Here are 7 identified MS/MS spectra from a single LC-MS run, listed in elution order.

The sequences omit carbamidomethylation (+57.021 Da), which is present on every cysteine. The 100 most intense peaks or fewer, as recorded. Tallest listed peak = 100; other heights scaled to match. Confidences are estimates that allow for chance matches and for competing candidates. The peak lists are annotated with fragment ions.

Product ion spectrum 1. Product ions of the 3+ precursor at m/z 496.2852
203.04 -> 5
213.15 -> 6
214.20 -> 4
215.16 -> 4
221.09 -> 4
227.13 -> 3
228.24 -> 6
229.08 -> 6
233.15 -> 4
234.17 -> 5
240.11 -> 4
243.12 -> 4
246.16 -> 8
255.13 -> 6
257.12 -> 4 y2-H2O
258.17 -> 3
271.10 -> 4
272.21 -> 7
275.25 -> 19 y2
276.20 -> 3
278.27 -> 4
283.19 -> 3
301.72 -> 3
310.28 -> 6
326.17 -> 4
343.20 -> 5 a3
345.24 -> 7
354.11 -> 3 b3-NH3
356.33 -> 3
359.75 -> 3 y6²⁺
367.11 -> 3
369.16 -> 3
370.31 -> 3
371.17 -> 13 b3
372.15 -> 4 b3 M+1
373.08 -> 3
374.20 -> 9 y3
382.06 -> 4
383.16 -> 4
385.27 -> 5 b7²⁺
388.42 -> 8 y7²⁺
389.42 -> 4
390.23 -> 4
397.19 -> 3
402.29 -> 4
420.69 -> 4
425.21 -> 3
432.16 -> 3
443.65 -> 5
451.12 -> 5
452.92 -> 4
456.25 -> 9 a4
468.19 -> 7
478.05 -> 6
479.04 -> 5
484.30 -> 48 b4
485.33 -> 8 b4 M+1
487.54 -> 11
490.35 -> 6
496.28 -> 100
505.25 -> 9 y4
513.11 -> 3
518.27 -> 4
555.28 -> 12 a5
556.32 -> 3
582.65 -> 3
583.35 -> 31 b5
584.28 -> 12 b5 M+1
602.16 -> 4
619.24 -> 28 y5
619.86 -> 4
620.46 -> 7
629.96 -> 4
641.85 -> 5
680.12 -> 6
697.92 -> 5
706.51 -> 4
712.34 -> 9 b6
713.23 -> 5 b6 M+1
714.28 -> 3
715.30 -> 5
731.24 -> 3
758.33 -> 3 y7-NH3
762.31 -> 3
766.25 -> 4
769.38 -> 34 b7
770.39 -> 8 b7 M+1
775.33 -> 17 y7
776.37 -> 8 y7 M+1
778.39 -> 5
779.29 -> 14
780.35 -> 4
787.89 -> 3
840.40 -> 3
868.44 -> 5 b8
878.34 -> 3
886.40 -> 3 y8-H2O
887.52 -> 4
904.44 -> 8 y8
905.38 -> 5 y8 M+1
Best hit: DRVLVEGVNMVKK, 0.99
Monoisotopic mass: 1485.8337 Da
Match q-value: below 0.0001
Species: Bacillus subtilis
Order taken from the database: D1-V3

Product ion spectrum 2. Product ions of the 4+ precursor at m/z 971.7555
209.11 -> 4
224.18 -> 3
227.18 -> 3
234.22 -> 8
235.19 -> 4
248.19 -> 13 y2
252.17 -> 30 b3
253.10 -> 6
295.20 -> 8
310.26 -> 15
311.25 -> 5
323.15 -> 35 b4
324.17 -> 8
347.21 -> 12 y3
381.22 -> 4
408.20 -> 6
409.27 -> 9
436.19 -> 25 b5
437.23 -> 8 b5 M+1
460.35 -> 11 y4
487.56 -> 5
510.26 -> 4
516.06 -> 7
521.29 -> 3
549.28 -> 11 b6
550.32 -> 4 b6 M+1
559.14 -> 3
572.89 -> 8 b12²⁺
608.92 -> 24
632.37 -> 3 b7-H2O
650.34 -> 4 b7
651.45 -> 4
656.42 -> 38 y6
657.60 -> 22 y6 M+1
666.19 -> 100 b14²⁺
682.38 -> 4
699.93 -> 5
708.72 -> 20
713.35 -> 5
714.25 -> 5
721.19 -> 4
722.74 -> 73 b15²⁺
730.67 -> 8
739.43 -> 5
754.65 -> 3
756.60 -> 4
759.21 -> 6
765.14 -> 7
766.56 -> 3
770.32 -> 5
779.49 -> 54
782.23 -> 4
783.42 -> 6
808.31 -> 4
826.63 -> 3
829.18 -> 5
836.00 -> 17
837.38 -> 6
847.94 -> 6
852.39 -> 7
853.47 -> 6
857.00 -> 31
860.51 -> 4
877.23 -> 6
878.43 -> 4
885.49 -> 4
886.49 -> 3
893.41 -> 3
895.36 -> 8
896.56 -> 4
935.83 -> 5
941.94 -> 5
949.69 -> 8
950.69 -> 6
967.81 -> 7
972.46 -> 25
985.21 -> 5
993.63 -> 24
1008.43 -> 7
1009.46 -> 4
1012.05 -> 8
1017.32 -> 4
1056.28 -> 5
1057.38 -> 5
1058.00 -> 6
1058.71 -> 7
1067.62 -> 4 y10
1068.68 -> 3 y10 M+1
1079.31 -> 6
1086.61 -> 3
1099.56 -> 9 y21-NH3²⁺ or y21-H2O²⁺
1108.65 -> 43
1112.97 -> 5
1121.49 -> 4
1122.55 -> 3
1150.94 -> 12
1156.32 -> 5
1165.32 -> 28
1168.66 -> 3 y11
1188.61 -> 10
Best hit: GGHAIITADHGNADILITESGEPHTAHTTNPVPVIVTK, 0.99
Monoisotopic mass: 3882.9864 Da
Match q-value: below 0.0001
Species: Bacillus subtilis
Order taken from the database: G1-H3, A8-N12, A13-D14, L16-H27, T29-V32, P33-V34, T37-K38

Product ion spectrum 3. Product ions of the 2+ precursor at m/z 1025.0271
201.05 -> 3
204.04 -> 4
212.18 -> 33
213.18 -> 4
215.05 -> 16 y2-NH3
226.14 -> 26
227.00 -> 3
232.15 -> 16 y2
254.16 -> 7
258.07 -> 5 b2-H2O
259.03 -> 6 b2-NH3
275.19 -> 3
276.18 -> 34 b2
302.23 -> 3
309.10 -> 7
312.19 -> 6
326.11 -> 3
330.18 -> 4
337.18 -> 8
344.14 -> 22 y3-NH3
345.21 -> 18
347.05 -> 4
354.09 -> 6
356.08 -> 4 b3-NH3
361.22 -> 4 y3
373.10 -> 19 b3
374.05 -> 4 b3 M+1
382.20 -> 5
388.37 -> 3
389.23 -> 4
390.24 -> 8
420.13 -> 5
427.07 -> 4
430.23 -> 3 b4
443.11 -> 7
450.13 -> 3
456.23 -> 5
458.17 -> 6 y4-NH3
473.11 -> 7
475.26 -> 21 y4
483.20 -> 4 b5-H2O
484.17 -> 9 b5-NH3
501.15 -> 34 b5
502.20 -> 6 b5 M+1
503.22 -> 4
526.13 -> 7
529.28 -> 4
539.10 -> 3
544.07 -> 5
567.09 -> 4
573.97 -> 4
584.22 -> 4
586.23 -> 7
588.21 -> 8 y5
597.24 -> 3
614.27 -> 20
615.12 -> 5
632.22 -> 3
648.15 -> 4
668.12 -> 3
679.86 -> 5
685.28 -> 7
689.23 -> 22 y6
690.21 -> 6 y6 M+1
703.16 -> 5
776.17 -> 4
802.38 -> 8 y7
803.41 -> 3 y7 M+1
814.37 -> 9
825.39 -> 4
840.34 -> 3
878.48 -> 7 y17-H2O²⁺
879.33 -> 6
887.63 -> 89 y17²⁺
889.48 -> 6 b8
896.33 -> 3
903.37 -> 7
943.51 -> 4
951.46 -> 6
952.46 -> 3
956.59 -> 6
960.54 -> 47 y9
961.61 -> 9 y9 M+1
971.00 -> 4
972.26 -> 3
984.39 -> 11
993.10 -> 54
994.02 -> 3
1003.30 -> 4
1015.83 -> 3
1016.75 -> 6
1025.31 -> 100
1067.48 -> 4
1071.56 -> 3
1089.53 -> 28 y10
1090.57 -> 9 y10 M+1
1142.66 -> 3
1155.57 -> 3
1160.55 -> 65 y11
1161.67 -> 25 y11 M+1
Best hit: M[Oxidation]KPGAFQIAEGTITINEGR, 0.99
Monoisotopic mass: 2048.0361 Da
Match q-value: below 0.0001
Species: Bacillus subtilis
Order taken from the database: M1-K2, F6-I8, G11-T12, G18-R19

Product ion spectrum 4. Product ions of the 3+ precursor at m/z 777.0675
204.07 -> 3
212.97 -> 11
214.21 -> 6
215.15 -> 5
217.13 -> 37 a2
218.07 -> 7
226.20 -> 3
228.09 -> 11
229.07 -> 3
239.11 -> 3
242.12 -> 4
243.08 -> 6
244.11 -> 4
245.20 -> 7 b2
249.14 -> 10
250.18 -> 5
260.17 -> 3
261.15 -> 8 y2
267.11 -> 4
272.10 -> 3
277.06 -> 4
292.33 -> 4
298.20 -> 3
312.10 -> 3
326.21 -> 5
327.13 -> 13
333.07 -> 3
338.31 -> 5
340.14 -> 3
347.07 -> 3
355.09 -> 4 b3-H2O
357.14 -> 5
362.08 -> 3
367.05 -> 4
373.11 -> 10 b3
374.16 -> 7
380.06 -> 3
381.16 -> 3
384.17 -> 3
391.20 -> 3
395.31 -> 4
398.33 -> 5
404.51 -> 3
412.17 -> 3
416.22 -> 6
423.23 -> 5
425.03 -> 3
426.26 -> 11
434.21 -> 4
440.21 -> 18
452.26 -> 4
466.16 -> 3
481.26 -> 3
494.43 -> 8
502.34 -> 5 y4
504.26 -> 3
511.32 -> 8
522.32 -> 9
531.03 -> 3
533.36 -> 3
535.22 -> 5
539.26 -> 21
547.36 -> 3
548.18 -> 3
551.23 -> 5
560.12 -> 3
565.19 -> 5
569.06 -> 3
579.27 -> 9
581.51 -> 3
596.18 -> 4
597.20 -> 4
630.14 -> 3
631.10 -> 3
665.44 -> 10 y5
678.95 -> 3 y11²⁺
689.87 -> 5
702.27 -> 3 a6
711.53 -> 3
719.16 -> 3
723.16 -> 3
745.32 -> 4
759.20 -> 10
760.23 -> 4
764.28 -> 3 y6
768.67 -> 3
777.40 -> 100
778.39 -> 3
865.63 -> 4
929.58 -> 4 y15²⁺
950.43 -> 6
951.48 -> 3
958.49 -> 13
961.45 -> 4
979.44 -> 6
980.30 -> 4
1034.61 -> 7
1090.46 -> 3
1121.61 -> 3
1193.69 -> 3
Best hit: MIQVEENEHIQTLVYQLNK, 0.99
Monoisotopic mass: 2328.1784 Da
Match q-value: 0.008
Species: Bacillus subtilis
Order taken from the database: M1-I2, E5-E8, H9-L13, Q16-L17, N18-K19

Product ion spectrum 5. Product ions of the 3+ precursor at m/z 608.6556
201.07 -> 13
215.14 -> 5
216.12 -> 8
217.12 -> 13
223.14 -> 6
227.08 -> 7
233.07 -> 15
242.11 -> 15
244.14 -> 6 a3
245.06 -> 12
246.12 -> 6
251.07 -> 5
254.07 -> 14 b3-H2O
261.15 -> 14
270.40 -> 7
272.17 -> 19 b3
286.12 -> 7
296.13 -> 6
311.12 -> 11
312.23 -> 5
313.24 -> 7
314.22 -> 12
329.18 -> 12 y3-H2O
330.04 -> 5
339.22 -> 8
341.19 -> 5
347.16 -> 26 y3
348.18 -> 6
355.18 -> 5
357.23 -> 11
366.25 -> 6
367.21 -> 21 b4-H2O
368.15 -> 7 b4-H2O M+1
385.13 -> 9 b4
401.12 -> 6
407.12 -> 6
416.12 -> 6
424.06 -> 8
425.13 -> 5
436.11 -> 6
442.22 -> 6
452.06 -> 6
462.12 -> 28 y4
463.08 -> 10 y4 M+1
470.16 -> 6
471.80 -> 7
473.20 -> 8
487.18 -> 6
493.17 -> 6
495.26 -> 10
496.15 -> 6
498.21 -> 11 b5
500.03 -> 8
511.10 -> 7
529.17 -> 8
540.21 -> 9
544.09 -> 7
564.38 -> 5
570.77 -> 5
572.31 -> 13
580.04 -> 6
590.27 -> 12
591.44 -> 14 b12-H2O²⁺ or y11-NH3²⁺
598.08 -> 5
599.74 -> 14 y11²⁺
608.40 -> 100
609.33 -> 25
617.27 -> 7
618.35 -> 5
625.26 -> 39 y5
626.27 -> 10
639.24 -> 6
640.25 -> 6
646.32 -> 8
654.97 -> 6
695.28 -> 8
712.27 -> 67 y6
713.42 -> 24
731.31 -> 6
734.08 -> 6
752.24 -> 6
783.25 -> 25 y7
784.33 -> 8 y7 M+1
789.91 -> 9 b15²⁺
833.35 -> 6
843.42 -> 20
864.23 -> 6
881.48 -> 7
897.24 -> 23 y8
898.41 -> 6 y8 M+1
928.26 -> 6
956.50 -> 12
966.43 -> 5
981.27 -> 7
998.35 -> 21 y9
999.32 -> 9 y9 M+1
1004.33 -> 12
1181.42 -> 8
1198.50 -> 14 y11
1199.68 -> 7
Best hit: AISIIQSLTNASYDTAR, 0.99
Monoisotopic mass: 1822.9425 Da
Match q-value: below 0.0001
Species: Bacillus subtilis
Order taken from the database: A1-S3, S7-L8, A16-R17

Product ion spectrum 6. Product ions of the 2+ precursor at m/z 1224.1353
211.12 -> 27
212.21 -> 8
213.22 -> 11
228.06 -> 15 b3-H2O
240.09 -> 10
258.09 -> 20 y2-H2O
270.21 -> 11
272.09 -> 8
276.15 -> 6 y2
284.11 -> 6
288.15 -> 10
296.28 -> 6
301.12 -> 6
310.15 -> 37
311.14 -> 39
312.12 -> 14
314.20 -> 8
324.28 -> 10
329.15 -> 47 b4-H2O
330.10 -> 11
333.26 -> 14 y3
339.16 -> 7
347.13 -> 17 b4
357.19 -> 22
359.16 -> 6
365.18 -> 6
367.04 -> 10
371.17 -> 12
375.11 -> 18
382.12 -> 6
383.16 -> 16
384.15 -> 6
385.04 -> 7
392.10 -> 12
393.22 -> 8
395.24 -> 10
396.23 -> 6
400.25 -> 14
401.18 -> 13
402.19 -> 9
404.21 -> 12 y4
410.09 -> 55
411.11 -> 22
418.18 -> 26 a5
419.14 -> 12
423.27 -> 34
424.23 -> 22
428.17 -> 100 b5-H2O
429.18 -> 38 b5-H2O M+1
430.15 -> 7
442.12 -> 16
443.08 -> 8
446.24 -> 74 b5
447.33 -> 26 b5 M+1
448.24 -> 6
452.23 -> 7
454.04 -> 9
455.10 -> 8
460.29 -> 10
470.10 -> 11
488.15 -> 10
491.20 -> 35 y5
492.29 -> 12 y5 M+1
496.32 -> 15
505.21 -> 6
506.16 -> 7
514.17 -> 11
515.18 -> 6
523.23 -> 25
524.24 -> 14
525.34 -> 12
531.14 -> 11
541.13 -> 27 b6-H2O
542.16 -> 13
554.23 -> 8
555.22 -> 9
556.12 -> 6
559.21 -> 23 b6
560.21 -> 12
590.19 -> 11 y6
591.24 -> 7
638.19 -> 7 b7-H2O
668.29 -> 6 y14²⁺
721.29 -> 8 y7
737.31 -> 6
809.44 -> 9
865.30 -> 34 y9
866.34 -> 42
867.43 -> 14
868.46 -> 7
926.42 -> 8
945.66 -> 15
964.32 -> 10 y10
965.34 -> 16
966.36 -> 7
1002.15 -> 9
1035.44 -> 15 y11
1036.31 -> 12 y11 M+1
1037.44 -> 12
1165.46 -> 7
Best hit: ASSTVIPIVIMNGEAVGSMVSAGEK, 0.99
Monoisotopic mass: 2446.2447 Da
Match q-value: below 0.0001
Species: Bacillus subtilis
Order taken from the database: A1-T4, P7-M11, N12-E14, G17-S18, E24-K25

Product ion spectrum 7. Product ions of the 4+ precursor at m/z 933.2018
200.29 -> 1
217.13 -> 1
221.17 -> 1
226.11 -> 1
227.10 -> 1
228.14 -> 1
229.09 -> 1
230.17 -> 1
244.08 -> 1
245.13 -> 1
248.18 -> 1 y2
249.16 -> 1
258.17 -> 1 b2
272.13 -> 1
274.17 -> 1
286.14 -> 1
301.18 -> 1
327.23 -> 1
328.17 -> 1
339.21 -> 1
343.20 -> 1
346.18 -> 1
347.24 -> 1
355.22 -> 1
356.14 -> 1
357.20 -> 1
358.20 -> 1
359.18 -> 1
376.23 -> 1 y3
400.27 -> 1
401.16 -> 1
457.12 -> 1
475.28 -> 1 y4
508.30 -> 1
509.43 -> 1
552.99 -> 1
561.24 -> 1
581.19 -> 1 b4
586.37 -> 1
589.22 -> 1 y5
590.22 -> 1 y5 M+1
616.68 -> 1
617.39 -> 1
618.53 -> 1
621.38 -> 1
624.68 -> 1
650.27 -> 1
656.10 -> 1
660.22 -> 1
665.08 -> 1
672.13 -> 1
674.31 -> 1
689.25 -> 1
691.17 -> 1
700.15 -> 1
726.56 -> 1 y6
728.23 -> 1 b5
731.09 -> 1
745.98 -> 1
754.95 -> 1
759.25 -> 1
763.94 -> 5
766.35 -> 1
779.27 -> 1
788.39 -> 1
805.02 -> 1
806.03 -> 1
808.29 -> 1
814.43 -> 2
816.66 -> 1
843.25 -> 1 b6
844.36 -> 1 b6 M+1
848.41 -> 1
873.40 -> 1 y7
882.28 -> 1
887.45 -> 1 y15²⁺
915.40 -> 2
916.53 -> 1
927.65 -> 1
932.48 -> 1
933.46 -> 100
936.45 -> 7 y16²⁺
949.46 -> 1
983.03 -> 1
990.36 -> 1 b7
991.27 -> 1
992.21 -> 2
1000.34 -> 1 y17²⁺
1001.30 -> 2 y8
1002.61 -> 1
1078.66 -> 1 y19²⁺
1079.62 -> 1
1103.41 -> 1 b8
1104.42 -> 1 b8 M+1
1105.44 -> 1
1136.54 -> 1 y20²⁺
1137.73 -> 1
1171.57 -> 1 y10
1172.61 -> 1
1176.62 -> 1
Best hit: AWWHFDFLENLDGVEPFTPEQGIQFHNVQTK, 0.99
Monoisotopic mass: 3728.7688 Da
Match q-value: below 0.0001
Species: Bacillus subtilis
Order taken from the database: A1-W2, W3-H4, E9-L11, G13-V14, F17-Q21, G22-I23, T30-K31

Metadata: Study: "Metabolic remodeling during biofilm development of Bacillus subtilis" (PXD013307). Taxonomy: Bacillus subtilis subsp. subtilis NCIB 3610 = ATCC 6051 = DSM 10. Digestion enzyme: trypsin. MS2 fragmentation method: HCD. Fragment m/z values are accurate only to about 0.5.